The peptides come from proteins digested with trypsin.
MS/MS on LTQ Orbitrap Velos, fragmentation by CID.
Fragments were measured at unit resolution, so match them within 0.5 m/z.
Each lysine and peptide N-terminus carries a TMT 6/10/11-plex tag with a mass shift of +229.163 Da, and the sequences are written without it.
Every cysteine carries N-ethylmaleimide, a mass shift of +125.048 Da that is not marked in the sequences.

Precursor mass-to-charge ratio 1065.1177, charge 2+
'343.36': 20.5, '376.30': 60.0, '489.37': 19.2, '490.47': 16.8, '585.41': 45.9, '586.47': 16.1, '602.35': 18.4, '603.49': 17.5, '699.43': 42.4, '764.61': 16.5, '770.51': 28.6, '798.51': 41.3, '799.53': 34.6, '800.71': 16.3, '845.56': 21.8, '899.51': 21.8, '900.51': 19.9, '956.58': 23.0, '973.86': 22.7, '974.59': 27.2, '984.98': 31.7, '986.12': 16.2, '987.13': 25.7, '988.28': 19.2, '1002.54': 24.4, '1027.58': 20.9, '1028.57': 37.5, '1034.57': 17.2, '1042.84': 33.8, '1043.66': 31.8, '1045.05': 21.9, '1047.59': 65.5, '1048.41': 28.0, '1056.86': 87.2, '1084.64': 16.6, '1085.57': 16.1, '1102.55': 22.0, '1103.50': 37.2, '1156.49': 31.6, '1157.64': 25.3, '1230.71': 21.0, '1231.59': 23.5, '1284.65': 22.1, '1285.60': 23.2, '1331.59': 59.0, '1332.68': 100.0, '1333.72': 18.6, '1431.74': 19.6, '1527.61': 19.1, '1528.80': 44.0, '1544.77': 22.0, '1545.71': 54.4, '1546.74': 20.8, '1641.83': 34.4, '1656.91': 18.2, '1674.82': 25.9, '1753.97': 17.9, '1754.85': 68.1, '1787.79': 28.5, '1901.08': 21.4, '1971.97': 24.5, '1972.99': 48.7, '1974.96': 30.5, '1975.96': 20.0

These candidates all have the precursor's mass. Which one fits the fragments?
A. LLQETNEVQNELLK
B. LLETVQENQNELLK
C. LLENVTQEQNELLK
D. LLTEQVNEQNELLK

C, which is LLENVTQEQNELLK. The number of matched b and y ions is 11 for A, 13 for B, 19 for C and 12 for D.

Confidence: high
Assignments:
343.36 b1
376.30 y1
489.37 y2
585.41 b3
586.47 b3 iso1
602.35 y3
699.43 b4
770.51 a5
798.51 b5
845.56 y5
899.51 b6
956.58 y6-NH3
1027.58 b7
1084.64 y7-H2O
1102.55 y7
1230.71 y8
1284.65 b9
1331.59 y9
1544.77 y11
1656.91 y12-NH3
1753.97 b13